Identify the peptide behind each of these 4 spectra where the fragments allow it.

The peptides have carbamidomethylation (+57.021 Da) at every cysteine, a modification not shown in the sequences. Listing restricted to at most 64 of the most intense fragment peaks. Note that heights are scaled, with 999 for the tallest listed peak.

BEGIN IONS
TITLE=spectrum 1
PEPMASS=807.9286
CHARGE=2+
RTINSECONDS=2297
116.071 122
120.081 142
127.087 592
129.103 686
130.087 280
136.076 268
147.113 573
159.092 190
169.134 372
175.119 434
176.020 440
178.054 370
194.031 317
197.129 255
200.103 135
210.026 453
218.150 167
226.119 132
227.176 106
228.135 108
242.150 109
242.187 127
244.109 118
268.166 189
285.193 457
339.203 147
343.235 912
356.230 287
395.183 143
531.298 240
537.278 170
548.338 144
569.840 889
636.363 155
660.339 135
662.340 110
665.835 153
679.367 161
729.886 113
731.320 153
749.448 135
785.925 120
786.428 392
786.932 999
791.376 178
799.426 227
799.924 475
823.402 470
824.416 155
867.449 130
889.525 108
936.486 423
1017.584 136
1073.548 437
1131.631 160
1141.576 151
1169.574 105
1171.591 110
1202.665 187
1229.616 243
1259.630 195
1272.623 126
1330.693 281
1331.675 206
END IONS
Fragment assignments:
- y1, 147.11
- y3, 343.24
- y5, 531.30
- y6, 660.34
- y7, 823.40
- y8, 936.49
- y9, 1073.55
- y9^2, 537.28
- y10, 1259.63
- y11^2, 665.84
- b2, 285.19
- b3, 356.23
- b5, 679.37
- b9, 1141.58
- b10, 1272.62
- y1-H2O, 129.10
- y1-NH3, 130.09
- b2-NH3, 268.17
- b3-NH3, 339.20
- b5-NH3, 662.34
- AWH internal, 395.18
- imm(Y), 136.08
- imm(W), 159.09
Top candidate: LK[+43.0058]AWHIYEGMPVK
Estimated probability: 65%
Alternatives: [+43.0058]-LKAWHIYEGMPVK, 20%
Same sequence; the site is what is uncertain.

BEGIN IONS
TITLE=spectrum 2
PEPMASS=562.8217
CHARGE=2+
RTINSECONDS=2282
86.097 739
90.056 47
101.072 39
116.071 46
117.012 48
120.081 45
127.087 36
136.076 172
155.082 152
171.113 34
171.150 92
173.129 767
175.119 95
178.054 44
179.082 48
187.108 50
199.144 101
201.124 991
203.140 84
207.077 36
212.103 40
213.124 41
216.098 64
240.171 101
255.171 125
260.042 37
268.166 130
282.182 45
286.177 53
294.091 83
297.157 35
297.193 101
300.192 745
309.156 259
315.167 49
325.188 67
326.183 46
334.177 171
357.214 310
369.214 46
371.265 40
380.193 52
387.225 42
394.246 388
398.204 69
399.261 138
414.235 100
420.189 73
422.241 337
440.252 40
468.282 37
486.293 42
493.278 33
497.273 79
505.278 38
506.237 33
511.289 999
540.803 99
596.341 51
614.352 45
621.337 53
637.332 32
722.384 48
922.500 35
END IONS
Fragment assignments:
- y1, 90.06
- y2, 203.14
- y4, 357.21
- y5, 414.24
- y6, 511.29
- b2, 201.12
- b3, 300.19
- b4, 399.26
- b5, 486.29
- b6, 614.35
- b10, 922.50
- b3-H2O, 282.18
- b5-H2O, 468.28
- b6-H2O, 596.34
- a2, 173.13
- a4, 371.27
- PG-CO internal, 127.09
- PG internal, 155.08
- GI internal, 171.11
- VV-CO internal, 171.15
- VS internal, 187.11
- VV internal, 199.14
- GPG internal, 212.10
- SQ internal, 216.10
- PGI internal, 268.17
- VVS internal, 286.18
- VSQ-H2O internal, 297.16
- PGPG internal, 309.16
- VSQ internal, 315.17
- GPGI internal, 325.19
- QPGP internal, 380.19
- PGPGI internal, 422.24
- imm(L/I), 86.10
- imm(Q), 101.07
Top candidate: SLVVSQPGPGIA
Estimated probability: 99%
Precursor error: +4.6 ppm | Share of listed intensity explained: 75%

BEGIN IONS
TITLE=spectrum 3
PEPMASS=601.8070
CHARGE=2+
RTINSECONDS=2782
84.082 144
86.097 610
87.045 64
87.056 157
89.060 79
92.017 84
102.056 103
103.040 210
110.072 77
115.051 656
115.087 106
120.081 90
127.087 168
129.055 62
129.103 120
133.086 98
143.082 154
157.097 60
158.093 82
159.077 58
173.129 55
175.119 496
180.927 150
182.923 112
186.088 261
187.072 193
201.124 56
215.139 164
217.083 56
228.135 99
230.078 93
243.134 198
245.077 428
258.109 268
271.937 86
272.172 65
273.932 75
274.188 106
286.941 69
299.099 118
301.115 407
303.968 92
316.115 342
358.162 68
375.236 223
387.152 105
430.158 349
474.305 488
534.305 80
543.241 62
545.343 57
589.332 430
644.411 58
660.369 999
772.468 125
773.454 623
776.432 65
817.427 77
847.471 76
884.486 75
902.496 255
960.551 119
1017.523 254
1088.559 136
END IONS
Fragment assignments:
- y1, 175.12
- y2, 274.19
- y3, 375.24
- y4, 474.31
- y5, 589.33
- y6, 660.37
- y7, 773.45
- y8, 902.50
- y9, 1017.52
- y10, 1088.56
- b1, 115.05
- b2, 186.09
- b3, 301.12
- b4, 430.16
- b5, 543.24
- y8-H2O, 884.49
- a1, 87.06
- a2, 158.09
- AD-CO internal, 159.08
- VT-CO internal, 173.13
- AD internal, 187.07
- VT internal, 201.12
- EL-CO internal, 215.14
- DE-CO internal, 217.08
- EL internal, 243.13
- DE internal, 245.08
- ADE internal, 316.12
- DEL internal, 358.16
- imm(L/I), 86.10
- imm(E), 102.06
Top candidate: [+43.0058]-AADELADVTVR
Estimated probability: 90%
Precursor error: +4.6 ppm | Share of listed intensity explained: 71% | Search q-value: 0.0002

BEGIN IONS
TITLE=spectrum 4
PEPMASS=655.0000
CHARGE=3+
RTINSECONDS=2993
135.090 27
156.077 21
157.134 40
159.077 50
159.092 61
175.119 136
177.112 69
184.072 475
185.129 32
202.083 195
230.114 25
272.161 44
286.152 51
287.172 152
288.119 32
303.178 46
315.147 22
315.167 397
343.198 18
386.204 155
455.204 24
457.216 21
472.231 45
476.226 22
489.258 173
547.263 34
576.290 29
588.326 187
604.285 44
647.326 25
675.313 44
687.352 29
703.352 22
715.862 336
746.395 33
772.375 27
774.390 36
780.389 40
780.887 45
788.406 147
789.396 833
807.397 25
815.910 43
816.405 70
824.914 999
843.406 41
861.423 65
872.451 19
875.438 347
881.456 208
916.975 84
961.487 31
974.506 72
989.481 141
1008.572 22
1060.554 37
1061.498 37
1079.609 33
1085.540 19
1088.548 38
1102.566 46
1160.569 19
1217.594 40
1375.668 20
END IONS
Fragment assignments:
- y1, 175.12
- y2, 303.18
- y3, 489.26
- y4, 588.33
- y6, 788.41
- y7, 875.44
- y8, 974.51
- y9, 1102.57
- y10, 1217.59
- y11^2, 687.35
- y12^2, 715.86
- y13^2, 789.40
- y14^2, 824.91
- y15^2, 881.46
- y16^2, 916.98
- b2, 202.08
- b3, 315.17
- b4, 386.20
- b7, 746.40
- b8, 861.42
- b9, 989.48
- b10, 1088.55
- b13, 1375.67
- y2-NH3, 286.15
- y3-NH3, 472.23
- y9-NH3, 1085.54
- y13-H2O^2, 780.39
- y13-NH3^2, 780.89
- y14-H2O^2, 815.91
- y14-NH3^2, 816.41
- y15-H2O^2, 872.45
- b2-H2O, 184.07
- b8-H2O, 843.41
- a3, 287.17
- a9, 961.49
- a10, 1060.55
- AL-CO internal, 157.13
- SA internal, 159.08
- AL internal, 185.13
- SAE internal, 288.12
- WQ internal, 315.15
- GRDQ internal, 457.22
- FGRD internal, 476.23
- imm(W), 159.09
Top candidate: [+43.0058]-SALAFGRDQVSAEVWQR
Estimated probability: 90%
Precursor error: +3.8 ppm | Share of listed intensity explained: 91% | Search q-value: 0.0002

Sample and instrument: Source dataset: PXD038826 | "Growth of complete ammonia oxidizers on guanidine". The sample derives from Candidatus Nitrospira inopinata. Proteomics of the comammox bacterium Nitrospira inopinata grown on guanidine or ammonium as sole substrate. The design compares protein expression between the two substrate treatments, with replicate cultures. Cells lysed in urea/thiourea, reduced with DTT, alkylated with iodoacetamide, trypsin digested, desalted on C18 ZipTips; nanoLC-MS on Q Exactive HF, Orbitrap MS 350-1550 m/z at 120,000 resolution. Enzyme: trypsin. Spectra from Q Exactive HF, fragmentation method HCD.